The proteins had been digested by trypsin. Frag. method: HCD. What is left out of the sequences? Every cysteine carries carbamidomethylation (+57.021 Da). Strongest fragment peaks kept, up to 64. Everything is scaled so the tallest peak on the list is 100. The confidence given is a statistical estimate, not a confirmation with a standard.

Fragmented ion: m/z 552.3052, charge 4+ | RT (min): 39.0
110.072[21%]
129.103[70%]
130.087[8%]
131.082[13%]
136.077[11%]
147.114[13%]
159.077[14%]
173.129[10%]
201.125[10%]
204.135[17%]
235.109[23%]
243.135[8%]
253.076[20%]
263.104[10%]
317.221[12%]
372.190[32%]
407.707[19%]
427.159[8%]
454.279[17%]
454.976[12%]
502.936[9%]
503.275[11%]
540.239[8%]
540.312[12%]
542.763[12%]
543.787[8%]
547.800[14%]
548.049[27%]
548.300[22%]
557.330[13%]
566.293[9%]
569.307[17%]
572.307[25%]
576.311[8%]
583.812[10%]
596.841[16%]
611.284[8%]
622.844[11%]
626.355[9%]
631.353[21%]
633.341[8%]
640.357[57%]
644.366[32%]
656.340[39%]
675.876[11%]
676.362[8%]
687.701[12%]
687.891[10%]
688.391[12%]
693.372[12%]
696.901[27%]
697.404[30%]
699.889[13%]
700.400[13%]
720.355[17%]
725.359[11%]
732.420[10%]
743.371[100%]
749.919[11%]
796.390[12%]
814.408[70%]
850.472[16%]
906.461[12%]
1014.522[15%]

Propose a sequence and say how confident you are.
KSAVADKHELLSLASSN[Deamidated]HLGK [0.99]

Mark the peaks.
  110.072 imm H
  129.103 y1-H2O
  130.087 y1-NH3
  131.082 internal-SA-CO
  147.114 y1
  159.077 internal-SA
  173.129 internal-LS-CO
  201.125 internal-LS
  204.135 y2
  243.135 internal-EL
  317.221 y3
  372.190 y7^2
  407.707 y8^2
  427.159 internal-SSN[Deamidated]H
  454.279 y4
  502.936 y14^3
  503.275 y14^3+i
  547.800 precursor-H2O^4
  548.049 precursor-NH3^4
  548.300 precursor-NH3^4+i
  569.307 y5
  572.307 b6
  596.841 b11^2
  631.353 b12-H2O^2
  640.357 b12^2
  656.340 y6
  676.362 y13-H2O^2
  687.891 b13-H2O^2
  688.391 b13-NH3^2
  693.372 y20^3
  696.901 b13^2
  697.404 b13^2+i
  700.400 b7
  725.359 y7-H2O
  732.420 b14^2
  743.371 y7
  814.408 y8
  1014.522 y10